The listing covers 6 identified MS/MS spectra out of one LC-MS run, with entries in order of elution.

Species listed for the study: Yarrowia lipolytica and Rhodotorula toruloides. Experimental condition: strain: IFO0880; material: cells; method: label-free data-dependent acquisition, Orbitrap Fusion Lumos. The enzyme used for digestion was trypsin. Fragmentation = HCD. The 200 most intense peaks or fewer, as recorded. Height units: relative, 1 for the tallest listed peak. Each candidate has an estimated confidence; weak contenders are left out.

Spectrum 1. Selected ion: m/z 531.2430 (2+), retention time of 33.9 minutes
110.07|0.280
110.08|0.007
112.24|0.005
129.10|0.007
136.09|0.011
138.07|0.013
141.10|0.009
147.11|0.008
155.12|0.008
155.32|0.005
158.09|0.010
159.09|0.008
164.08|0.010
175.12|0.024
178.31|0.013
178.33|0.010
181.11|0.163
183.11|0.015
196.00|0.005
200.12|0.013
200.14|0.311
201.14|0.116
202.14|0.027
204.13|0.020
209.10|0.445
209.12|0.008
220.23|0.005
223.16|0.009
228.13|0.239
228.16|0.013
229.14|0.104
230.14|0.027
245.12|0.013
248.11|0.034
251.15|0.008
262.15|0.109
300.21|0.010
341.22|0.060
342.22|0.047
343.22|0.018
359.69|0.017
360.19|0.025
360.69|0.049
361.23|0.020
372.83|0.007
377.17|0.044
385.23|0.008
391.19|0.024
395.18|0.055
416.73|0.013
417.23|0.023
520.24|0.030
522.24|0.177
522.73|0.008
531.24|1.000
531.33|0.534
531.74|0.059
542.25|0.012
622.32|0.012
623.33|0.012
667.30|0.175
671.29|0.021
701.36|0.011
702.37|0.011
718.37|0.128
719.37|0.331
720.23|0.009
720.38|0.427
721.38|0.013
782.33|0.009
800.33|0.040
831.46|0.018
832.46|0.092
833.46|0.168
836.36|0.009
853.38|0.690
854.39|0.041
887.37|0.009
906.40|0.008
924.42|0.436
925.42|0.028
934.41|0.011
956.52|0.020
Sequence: HAWFEESR
Match probability: 99%
Fragment matches:
- imm(H), 110.07
- y1-NH3, 158.09
- imm(W), 159.09
- y1, 175.12
- a2, 181.11
- b2, 209.10
- y2-NH3, 245.12
- y2, 262.15
- b3-H2O, 377.17
- y3, 391.19
- b3, 395.18
- y4, 520.24
- prec-H2O++, 522.24
- prec++, 531.24
- prec++ isotope, 531.74
- b4, 542.25
- y5, 667.30
- b5, 671.29
- b6-H2O, 782.33
- b6, 800.33
- y6-NH3, 836.36
- y6, 853.38
- y6 isotope, 854.39
- b7, 887.37
- y7-H2O, 906.40
- y7, 924.42
- y7 isotope, 925.42

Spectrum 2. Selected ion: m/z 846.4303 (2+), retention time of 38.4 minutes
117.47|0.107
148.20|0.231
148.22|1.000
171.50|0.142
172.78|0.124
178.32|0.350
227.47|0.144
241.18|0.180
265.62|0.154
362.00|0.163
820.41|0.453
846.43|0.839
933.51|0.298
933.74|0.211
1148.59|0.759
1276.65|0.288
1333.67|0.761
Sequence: SGTIGQGGTISSTVSSPR
Match probability: 90%
Fragment matches:
- y8, 820.41
- prec++, 846.43
- y9, 933.51
- y12, 1148.59
- y13, 1276.65
- b15, 1333.67

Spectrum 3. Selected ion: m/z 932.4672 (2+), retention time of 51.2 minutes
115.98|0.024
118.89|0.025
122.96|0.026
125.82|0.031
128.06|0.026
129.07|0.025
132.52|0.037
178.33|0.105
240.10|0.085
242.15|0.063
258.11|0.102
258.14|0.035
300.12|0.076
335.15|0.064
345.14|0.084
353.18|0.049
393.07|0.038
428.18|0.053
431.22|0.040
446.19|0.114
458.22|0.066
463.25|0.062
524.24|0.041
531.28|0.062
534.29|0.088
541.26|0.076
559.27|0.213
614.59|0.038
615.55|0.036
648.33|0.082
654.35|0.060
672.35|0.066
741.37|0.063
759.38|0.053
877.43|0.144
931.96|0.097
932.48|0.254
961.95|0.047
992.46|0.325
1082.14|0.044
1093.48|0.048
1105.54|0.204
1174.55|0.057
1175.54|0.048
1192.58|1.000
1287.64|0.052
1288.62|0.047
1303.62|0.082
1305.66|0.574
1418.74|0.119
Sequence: TSEQLISLDTQNATTNK
Match probability: 99%
Fragment matches:
- int EQ-H2O, 240.10
- int QL, 242.15
- int EQ, 258.11
- b3-H2O, 300.12
- int SEQ, 345.14
- b4, 446.19
- int SEQL, 458.22
- y4, 463.25
- a5, 531.28
- y5, 534.29
- b5-H2O, 541.26
- b5, 559.27
- y6, 648.33
- b6-H2O, 654.35
- b6, 672.35
- b7-H2O, 741.37
- y8, 877.43
- y9, 992.46
- y10, 1105.54
- y11, 1192.58
- y12-H2O, 1287.64
- y12-NH3, 1288.62
- y12, 1305.66
- y13, 1418.74

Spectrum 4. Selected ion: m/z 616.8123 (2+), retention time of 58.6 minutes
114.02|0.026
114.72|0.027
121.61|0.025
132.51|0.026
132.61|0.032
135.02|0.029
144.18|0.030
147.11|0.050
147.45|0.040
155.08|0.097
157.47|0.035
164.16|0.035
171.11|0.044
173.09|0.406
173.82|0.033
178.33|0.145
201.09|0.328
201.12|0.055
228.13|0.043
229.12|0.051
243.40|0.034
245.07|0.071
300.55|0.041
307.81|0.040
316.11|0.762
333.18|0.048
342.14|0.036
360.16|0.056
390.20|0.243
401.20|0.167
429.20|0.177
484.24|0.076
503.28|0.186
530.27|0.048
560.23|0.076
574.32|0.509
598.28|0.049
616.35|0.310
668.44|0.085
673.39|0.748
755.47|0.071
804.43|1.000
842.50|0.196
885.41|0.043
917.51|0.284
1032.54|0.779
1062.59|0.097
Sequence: AEDLMVAIGGEK
Match probability: 99%
Fragment matches:
- y1, 147.11
- a2, 173.09
- b2, 201.09
- int DL-CO, 201.12
- int DL, 229.12
- int ED, 245.07
- b3, 316.11
- y3, 333.18
- y4, 390.20
- a4, 401.20
- b4, 429.20
- y5, 503.28
- b5, 560.23
- y6, 574.32
- y7, 673.39
- y8, 804.43
- y9, 917.51
- y10, 1032.54
Looks chimeric with: VAGYSSPIVALR (2+), giving b2 171.11, b3 228.13, y6 668.44, y7 755.47, y8 842.50, y10 1062.59

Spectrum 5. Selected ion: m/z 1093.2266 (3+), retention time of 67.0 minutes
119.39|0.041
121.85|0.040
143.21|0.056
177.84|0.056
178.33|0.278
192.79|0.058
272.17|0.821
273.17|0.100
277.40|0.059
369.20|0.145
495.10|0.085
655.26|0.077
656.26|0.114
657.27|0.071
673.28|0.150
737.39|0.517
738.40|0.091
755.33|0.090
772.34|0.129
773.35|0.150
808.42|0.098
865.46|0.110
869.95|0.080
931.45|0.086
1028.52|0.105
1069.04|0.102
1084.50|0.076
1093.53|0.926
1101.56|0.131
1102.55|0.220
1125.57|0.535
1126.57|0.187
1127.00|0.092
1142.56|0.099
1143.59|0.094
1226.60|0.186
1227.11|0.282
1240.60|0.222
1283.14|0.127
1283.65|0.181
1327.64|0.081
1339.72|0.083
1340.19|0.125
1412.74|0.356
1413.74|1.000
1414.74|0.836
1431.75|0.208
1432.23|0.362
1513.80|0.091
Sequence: LSTNPSLLSLDRPASPSTTVDPYGAPPPSSPR
Match probability: 90%
Fragment matches:
- y2, 272.17
- y7++, 369.20
- y7, 737.39
- y7 isotope, 738.40
- y8, 808.42
- y9, 865.46
- y10, 1028.52
- y21++, 1069.04
- y11, 1125.57
- y11 isotope, 1126.57
- y24++, 1226.60
- y24++ isotope, 1227.11
- y12, 1240.60
- y25++, 1283.14
- y25++ isotope, 1283.65
- y28++, 1431.75
Looks chimeric with: EATQNEVPTIGITDTNLDPR (2+), giving b6 673.28, b7 772.34, y8 931.45, y10 1101.56, y13 1412.74

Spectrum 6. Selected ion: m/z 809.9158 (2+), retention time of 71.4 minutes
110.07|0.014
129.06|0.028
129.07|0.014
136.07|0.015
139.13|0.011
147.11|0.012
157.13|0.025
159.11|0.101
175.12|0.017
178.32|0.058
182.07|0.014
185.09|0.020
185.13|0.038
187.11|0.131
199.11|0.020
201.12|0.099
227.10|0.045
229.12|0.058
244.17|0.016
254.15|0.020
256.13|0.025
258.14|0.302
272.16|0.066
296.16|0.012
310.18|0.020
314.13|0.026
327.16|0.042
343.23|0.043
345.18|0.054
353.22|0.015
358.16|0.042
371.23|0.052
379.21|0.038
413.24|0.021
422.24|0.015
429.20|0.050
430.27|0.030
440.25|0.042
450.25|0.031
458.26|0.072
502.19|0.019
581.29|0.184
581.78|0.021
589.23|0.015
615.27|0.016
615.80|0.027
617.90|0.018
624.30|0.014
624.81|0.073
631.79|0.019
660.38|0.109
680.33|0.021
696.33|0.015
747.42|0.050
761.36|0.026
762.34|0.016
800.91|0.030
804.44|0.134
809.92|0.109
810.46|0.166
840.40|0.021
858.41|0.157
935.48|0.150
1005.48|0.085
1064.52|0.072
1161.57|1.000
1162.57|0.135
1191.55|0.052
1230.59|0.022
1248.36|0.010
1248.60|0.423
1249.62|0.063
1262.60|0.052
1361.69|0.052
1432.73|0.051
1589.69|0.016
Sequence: SVALSPEMGSPIAGFR
Match probability: 99%
Fragment matches:
- int AL-CO, 157.13
- a2, 159.11
- y1, 175.12
- int AL, 185.13
- b2, 187.11
- int PE-CO, 199.11
- int LS, 201.12
- int PE, 227.10
- int ALS-H2O, 254.15
- b3, 258.14
- int ALS, 272.16
- int SPE, 314.13
- a4, 343.23
- b4-H2O, 353.22
- b4, 371.23
- y3, 379.21
- a5, 430.27
- b5-H2O, 440.25
- y4, 450.25
- b5, 458.26
- y11++, 581.29
- y12-H2O++, 615.80
- y12++, 624.81
- y6, 660.38
- y7, 747.42
- prec-H2O++, 800.91
- y8, 804.44
- prec++, 809.92
- y9, 935.48
- y10, 1064.52
- y11, 1161.57
- y11 isotope, 1162.57
- y12-H2O, 1230.59
- y12, 1248.60
- y12 isotope, 1249.62
- y13, 1361.69
- y14, 1432.73